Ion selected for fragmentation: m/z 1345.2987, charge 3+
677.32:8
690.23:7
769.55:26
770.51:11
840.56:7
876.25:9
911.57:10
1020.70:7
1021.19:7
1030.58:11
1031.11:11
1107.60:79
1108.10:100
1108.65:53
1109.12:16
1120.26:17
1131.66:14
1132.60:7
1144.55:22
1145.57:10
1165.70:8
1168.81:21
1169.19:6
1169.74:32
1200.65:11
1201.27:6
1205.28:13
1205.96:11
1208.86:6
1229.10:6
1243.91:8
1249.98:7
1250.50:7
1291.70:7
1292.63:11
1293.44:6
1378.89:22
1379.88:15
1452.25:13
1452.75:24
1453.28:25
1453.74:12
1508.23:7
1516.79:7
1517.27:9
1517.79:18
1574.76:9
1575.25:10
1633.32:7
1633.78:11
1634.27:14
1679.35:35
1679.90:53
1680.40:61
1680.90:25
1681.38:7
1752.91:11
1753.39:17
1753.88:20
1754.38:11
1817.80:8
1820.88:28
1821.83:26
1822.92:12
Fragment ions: 769.55: y8 | 840.56: y9 | 911.57: y10 | 1168.81: y13 | 1378.89: y15 | 690.23: y15^2 | 876.25: y18^2 | 1030.58: y21^2 | 1107.60: y23^2 | 1229.10: y26^2 | 1452.25: y30^2 | 1516.79: y31^2 | 1679.35: y34^2 | 1120.26: y34^3 | 1752.91: y35^2 | 1169.19: y35^3 | 1817.80: y36^2 | 1249.98: y37^3 | 677.32: b6 | 1131.66: b10 | 1820.88: b17 | 1633.32: b32^2 | 1453.28: b28-H2O^2 | 1200.65: y25^2 or a11 | 770.51: y8 M+1 | 1132.60: b10 M+1 | 1379.88: y15 M+1 | 1821.83: b17 M+1
Match: SAELEFPLDEPDSM[Oxidation]GADPGPPDEKDPLGAEAAPGALGQVK 0.90
Mods: oxidation on M14 | Error: -1.1 ppm | Intensity explained: 41% | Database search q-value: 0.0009 | Source protein: Microprocessor complex subunit DGCR8 (DGCR8, Q8WYQ5) | Taxon: Homo sapiens | Observed mass: 4032.874 Da | Order taken from the database: S1-E3, P7-D9, P11-M14, G15-D17, P18-G19, P20-D22, E23-D25, P26-L27, G28-E30, P33-K40

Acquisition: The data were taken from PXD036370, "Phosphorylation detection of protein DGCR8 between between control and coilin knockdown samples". The analysed material came from Homo sapiens. Sample details: material: DGCR8 protein gel band; genotype: coilin knockdown; extract: in-gel tryptic digest. Cleavage enzyme: trypsin. Acquisition details: instrument Orbitrap Fusion, fragmentation CID. Fragment masses are of low resolution, good to about 0.5 m/z.